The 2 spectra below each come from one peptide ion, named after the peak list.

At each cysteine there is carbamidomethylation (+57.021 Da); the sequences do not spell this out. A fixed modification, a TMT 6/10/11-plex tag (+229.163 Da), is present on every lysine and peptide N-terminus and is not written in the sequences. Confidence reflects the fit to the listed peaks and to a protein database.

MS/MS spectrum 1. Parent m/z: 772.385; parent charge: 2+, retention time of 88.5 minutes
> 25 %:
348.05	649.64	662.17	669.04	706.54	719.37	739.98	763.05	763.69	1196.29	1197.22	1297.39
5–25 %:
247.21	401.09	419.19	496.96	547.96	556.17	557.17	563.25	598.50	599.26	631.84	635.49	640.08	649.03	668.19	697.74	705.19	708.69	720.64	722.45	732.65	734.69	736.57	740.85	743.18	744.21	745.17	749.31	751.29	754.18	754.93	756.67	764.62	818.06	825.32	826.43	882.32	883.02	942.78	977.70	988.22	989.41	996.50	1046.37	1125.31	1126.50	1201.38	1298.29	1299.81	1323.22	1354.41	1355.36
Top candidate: INVYYNEATGGN
How sure: very high
Assignments:
348.05  y4
401.09  y5-H2O
419.19  y5
547.96  y6
556.17  b3
557.17  b3 13C
662.17  y7
719.37  b4
763.69  prec-H2O 2+
825.32  y8
882.32  b5
988.22  y9
989.41  y9 13C
996.50  b6
1125.31  b7
1126.50  b7 13C
1196.29  b8
1197.22  b8 13C
1201.38  y11
1297.39  b9
1298.29  b9 13C
1354.41  b10
1355.36  b10 13C

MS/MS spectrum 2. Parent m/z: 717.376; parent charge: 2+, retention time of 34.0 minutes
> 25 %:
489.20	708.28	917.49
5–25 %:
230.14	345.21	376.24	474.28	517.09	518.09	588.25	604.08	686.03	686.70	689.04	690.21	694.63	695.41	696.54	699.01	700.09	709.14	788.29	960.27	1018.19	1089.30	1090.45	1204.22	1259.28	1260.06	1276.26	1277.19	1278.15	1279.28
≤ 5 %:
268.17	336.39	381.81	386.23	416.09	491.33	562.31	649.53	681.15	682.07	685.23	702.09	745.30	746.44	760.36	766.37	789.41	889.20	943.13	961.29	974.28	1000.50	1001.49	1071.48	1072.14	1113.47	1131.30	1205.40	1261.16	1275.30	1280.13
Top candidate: DQ[Deamidated]NTVETLQR
How sure: high
Other contenders: DQN[Deamidated]TVETLQR [very low]
Same sequence; the site is what is uncertain.
Assignments, taking the likeliest candidate:
345.21  b1
416.09  y3
517.09  y4
518.09  y4 13C
588.25  b3
689.04  b4
690.21  b4 13C
708.28  prec-H2O 2+
745.30  y6
788.29  b5
789.41  b5 13C
889.20  a6
917.49  b6
960.27  y8
961.29  y8 13C
1018.19  b7
1071.48  y9-H2O
1089.30  y9
1090.45  y9 13C
1113.47  b8-H2O
1131.30  b8
1259.28  b9

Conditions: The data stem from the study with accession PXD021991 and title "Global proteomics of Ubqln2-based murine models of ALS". Species listed for the study: Homo sapiens and Mus musculus. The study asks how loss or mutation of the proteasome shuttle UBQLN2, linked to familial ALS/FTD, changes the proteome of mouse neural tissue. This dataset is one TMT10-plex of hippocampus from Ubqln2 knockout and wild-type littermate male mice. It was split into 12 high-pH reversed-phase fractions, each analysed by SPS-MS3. Conditions of this sample: material: hippocampus; tmt channels: Ubqln2 knockout and wild type littermates mixed; method: TMT10-plex SPS-MS3, Orbitrap Fusion; fraction: 6. Protease used: trypsin. Dissociation method: CID. Fragment masses are of low resolution, good to about 0.5 m/z.